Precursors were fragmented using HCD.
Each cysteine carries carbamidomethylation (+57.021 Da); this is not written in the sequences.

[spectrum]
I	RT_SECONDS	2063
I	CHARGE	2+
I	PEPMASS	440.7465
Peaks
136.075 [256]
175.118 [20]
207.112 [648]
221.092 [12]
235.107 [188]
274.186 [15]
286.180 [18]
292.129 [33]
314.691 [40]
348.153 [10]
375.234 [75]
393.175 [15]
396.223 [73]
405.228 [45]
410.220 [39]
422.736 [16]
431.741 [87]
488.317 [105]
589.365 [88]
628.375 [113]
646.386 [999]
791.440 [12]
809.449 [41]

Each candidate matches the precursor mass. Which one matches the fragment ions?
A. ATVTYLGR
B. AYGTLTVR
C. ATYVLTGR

B, which is AYGTLTVR.

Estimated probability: 99%
Fragment ions:
- immonium Y, 136.08
- y1, 175.12
- a2, 207.11
- int YG, 221.09
- b2, 235.11
- y2, 274.19
- y5-H2O^2, 286.18
- b3, 292.13
- y6-H2O^2, 314.69
- y3, 375.23
- b4, 393.18
- y7-H2O^2, 396.22
- y7^2, 405.23
- prec-H2O^2, 431.74
- y4, 488.32
- y5, 589.37
- y6-H2O, 628.38
- y6, 646.39
- y7-H2O, 791.44
- y7, 809.45